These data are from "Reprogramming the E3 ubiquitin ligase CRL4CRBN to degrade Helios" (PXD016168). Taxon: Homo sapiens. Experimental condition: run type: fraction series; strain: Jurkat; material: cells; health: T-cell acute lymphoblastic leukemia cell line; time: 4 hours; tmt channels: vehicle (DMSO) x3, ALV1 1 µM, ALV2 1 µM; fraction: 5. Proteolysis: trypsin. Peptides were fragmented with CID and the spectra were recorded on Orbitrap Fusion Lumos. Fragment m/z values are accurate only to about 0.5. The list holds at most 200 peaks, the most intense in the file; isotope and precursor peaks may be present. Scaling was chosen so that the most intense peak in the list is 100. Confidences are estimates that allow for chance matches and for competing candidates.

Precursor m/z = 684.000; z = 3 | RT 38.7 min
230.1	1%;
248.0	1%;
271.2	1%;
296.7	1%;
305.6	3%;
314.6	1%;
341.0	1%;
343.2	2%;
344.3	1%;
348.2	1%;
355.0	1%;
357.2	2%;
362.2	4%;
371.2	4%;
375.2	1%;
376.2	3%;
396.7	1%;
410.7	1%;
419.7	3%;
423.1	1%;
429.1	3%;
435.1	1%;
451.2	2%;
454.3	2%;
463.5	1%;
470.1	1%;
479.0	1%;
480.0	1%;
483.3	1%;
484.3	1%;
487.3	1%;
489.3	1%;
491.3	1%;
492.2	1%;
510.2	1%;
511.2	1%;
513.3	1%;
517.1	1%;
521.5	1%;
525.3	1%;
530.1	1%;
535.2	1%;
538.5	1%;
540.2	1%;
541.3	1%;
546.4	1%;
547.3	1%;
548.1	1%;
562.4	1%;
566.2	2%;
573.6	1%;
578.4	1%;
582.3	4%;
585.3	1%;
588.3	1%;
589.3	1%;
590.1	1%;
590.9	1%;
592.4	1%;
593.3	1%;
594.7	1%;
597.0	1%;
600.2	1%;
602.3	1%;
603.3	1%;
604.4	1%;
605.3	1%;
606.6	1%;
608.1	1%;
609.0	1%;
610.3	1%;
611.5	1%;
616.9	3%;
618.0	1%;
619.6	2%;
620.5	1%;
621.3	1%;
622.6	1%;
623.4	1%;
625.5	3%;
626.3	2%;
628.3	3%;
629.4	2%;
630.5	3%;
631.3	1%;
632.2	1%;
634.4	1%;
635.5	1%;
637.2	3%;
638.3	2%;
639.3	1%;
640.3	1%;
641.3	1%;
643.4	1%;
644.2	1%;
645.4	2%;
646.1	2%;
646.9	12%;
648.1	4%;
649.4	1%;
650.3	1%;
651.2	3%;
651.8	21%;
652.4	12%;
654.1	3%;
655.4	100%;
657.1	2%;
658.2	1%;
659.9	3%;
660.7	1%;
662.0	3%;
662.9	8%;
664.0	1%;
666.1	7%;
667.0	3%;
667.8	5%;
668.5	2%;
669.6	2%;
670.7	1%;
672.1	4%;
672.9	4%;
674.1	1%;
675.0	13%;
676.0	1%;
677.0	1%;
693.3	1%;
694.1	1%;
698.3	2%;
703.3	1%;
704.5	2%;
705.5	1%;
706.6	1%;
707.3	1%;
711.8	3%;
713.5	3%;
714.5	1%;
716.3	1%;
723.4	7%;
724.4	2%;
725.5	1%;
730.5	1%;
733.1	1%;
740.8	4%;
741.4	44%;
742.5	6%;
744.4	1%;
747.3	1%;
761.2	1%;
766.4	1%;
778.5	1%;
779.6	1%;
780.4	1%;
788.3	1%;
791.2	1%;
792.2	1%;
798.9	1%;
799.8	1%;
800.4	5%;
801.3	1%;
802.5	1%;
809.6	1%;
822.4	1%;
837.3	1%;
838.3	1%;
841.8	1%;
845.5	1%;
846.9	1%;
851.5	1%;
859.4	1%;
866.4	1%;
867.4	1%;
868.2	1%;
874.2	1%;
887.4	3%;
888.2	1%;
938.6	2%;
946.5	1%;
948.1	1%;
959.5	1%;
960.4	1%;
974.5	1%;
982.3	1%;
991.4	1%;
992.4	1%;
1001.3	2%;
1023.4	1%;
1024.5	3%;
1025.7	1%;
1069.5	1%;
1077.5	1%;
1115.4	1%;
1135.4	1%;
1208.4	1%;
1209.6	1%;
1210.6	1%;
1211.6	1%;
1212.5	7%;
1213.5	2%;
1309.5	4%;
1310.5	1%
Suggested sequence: [TMT6plex]-SHSSLPPNNSYADFER
How sure: 99%
Lower-ranked matches: n/a
Modified residues: a TMT 6/10/11-plex tag on the N-terminus; Elemental formula: C86[13C]4H133N24[15N]O30; Theoretical neutral mass: 2048.9755 Da; Matched intensity: 42%; Bond coverage: 6 of 15; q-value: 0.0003; Taxon: Homo sapiens; Measured neutral mass: 2048.978 Da; Order not shown by the fragments: S1-S4, P7-N9, S10-Y11, A12-D13, F14-R16
Peak assignments:
b5²⁺ 371.2
b6²⁺ 419.7
y3 451.2
b9²⁺ 582.3
b10-H2O²⁺ 616.9
b4 628.3
b4 13C 629.4
y5 637.2
y11²⁺ 655.4
y12²⁺ 711.8
b5-H2O 723.4
b5-H2O 13C 724.4
b5 741.4
b5 13C 742.5
y7 887.4
y7 13C 888.2
y10 1212.5
y10 13C 1213.5
y11 1309.5
y11 13C 1310.5